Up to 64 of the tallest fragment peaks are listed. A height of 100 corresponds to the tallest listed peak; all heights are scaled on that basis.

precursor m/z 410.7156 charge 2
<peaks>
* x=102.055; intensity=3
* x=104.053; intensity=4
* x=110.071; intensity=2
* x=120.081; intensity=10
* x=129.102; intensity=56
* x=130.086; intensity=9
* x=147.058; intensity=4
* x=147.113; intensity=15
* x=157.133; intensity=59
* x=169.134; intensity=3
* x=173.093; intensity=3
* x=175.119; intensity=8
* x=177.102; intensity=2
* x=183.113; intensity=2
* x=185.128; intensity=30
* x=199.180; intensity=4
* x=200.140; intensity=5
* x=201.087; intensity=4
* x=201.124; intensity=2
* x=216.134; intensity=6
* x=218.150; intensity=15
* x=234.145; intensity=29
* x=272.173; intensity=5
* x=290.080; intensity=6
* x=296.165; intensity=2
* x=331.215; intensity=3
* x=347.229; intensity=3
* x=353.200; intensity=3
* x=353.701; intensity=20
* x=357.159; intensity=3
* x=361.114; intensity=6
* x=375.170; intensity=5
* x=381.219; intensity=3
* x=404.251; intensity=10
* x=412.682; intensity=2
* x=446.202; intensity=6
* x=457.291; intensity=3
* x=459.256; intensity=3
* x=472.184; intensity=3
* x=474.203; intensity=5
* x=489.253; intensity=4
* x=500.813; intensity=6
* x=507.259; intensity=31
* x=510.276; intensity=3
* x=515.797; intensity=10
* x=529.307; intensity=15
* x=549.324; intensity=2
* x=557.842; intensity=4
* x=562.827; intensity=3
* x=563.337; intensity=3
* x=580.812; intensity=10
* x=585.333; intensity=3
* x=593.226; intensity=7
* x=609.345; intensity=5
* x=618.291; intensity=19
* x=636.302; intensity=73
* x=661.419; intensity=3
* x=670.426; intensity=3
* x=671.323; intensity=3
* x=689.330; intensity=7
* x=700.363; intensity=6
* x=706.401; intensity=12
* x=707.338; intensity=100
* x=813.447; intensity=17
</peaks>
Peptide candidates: {"LAECGLSK": "99%"}
Mods: none; Elemental formula: C34H61N9O12S; Calculated monoisotopic mass: 819.4160 Da; Precursor mass error: +0.7 ppm; Source protein: Uncharacterized protein (Amuc_1100, B2UR41); Residues: 164-171; Protein's organism: Akkermansia muciniphila; Residues the ladder does not order: none
Peak annotations:
707.34 → y7
636.30 → y6
157.13 → a2
129.10 → y1-H2O
507.26 → y5
185.13 → b2
234.15 → y2
618.29 → y6-H2O
147.11 → y1
404.25 → y4
130.09 → y1-NH3
689.33 → y7-H2O
290.08 → int. ECG
216.13 → y2-H2O
474.20 → b5
201.09 → int. AE
489.25 → y5-H2O
347.23 → y3
173.09 → int. AE-CO
102.06 → immonium E
183.11 → int. LS-H2O
201.12 → int. LS

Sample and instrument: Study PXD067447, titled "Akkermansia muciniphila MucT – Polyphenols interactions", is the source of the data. Organism(s): Akkermansia muciniphila ATCC BAA-835. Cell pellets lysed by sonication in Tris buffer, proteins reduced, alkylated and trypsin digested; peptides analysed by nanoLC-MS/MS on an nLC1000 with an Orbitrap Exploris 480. Recorded for this sample: strain: MucT (ATCC BAA-835); material: cells; medium: basal medium; treatment: vehicle control; time: 21 h. Protease: trypsin. Run on Orbitrap Exploris 480, fragmented with HCD.